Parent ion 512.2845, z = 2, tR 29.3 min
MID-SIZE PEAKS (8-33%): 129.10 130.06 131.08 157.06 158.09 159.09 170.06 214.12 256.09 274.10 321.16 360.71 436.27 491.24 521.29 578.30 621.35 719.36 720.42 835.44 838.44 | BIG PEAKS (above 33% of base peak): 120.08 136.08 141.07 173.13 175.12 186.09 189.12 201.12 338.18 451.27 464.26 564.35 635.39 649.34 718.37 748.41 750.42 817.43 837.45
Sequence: VNIHGGAVSLG
Estimated probability: 0.99
Modified residues: none
Formula: C44H74N14O14
Calculated mass: 1022.5509 Da
Error: +3.5 ppm
Explained intensity: 31%
Specificity: one end was not made by the enzyme
Residues whose order the peaks leave open: V1-N2, I3-H4, L10-G11
Annotated peaks:
ion	m/z
y2 +LG	189.12
b2 +VN	214.12
b4 +IH	464.26
b5 +G	521.29
b6 +G	578.30
b7 +A	649.34
b8 +V	748.41
b9 +S	835.44
b9-H2O	817.43
a7	621.35
a8	720.42
int GGA	186.09

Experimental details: The analysed material came from Mus musculus. Sample conditions: material: kidney mitochondrial membranes; genotype: Ndufs4 knockout (-/-); health: Leigh syndrome model; time: age 4-5 weeks. Proteolysis was carried out with trypsin. Data were collected with HCD fragmentation on Q Exactive HF.